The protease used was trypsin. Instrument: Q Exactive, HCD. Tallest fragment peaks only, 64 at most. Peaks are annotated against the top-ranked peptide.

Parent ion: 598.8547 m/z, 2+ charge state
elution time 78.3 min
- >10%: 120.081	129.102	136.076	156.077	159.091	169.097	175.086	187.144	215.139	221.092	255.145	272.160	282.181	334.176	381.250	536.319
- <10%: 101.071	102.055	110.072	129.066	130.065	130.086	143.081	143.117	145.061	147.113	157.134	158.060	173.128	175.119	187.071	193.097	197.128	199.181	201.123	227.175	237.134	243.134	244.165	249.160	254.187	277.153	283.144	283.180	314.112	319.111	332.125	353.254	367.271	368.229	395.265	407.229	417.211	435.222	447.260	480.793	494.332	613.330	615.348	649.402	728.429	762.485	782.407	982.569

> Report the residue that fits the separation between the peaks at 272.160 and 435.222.
Between the peaks lies a gap of 163.062, matching tyrosine (Y), for which the residue mass is 163.063.

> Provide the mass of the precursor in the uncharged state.
M = (m/z − 1.00728) × 2 = 1195.695 Da.

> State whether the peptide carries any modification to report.
None.

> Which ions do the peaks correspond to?
156.077 = y1, 255.145 = y2, 368.229 = y3, 536.319 = y5, 649.402 = y6, 762.485 = y7, 982.569 = y9, 215.139 = b2, 272.160 = b3, 435.222 = b4, 237.134 = y2-H2O, 197.128 = b2-H2O, 417.211 = b4-H2O, 187.144 = a2, 244.165 = a3, 407.229 = a4, 169.097 = int PA, 193.097 = int GY-CO, 199.181 = int IL-CO, 221.092 = int GY, 227.175 = int IL, 249.160 = int YI-CO, 277.153 = int YI, 282.181 = int LPA, 334.176 = int LGY, 381.250 = int PAIV, 395.265 = int ILPA, 447.260 = int LGYI, 110.072 = immonium H, 136.076 = immonium Y

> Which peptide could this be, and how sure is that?
TLGYILPAIVH, probability 0.99

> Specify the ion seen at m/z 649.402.
m/z 649.402 is assigned as y6, that is, the last 6 residues (LPAIVH), charge 1+.

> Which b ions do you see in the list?
b2, b3 and b4.